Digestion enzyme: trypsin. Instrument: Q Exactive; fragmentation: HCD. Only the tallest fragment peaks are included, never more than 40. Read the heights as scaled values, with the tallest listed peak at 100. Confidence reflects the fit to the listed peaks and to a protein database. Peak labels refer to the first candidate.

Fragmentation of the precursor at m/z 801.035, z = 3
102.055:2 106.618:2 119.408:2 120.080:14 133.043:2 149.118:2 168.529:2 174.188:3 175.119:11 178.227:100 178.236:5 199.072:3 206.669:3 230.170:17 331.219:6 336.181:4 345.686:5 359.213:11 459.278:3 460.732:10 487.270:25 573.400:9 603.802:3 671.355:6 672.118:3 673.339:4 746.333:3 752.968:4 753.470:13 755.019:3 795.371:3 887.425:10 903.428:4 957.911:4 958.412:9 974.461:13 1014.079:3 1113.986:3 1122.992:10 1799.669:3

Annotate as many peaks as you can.
E immonium: 102.055
F immonium: 120.080
C(cam) immonium: 133.043
y1: 175.119
whole tag: 230.170
y2: 331.219
y6²⁺: 345.686
b1: 359.213
a2: 459.278
y8²⁺: 460.732
b2: 487.270
b4: 671.355
y6-NH3: 673.339
b6: 887.425
y8-NH3: 903.428
y17²⁺: 957.911
b7: 974.461
b18²⁺: 1113.986

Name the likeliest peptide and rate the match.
{"(+229.16)-EQPSSESFC(+57.02)AETETGSNRR": "99%"}

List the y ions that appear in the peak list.
y1, y2, y6, y8 and y17.

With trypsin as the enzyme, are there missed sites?
Missed after R18; count 1.